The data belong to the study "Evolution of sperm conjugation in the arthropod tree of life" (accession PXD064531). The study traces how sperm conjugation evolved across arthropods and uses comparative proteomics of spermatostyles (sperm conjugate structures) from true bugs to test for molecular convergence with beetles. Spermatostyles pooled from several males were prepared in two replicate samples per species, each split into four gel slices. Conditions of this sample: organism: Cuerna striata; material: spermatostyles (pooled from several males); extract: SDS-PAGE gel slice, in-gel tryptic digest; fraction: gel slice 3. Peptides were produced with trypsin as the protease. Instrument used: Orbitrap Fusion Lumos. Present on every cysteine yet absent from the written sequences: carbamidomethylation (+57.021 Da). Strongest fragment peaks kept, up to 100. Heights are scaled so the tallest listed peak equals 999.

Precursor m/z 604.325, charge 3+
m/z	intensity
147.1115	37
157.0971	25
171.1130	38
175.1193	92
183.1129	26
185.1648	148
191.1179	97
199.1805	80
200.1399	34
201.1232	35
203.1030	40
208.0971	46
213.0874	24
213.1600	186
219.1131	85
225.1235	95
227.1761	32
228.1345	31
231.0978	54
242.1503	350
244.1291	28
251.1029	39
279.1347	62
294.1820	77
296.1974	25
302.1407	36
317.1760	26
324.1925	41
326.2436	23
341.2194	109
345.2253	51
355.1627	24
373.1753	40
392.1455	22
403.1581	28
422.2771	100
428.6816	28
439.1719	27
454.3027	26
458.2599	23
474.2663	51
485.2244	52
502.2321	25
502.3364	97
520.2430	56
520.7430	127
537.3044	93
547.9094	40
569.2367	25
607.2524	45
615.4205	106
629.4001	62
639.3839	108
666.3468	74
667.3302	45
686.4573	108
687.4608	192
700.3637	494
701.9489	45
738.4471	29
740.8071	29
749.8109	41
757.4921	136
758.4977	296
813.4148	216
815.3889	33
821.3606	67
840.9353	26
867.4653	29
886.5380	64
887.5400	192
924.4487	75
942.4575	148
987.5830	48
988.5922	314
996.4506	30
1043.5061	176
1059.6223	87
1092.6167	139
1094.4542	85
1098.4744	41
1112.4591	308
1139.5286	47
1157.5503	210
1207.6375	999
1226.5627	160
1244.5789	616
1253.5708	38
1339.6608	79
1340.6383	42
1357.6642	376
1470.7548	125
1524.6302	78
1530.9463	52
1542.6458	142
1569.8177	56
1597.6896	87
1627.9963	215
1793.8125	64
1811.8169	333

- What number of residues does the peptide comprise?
  15 residues.

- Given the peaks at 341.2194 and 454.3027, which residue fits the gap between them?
  The gap amounts to 113.0833; the matching residue is leucine or isoleucine (L/I) at residue mass 113.0841.

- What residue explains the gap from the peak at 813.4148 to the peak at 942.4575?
  The observed gap, 129.0427, agrees with the residue mass of glutamate (E), 129.0426.

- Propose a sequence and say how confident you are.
  LQVLLSNTEFEDKFK (confidence 99%)

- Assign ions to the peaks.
  147.1115 = y1, 225.1235 = b2-NH3, 242.1503 = b2, 294.1820 = y2, 324.1925 = b3-NH3, 326.2436 = int. VLL, 341.2194 = b3, 355.1627 = int. EDK-H2O, 373.1753 = int. EDK, 392.1455 = int. FED, 422.2771 = y3, 454.3027 = b4, 537.3044 = y4, 666.3468 = y5, 813.4148 = y6, 840.9353 = y14-NH3++, 924.4487 = y7-H2O, 942.4575 = y7, 1043.5061 = y8, 1139.5286 = y9-H2O, 1157.5503 = y9, 1226.5627 = y10-H2O, 1244.5789 = y10, 1339.6608 = y11-H2O, 1340.6383 = y11-NH3, 1357.6642 = y11, 1470.7548 = y12, 1569.8177 = y13
Probably co-isolated: FATEAAITILR (2+, m/z 603.35): 175.1193 = y1, 219.1131 = b2, 502.3364 = y4, 520.2430 = b5, 615.4205 = y5, 686.4573 = y6, 757.4921 = y7, 886.5380 = y8, 987.5830 = y9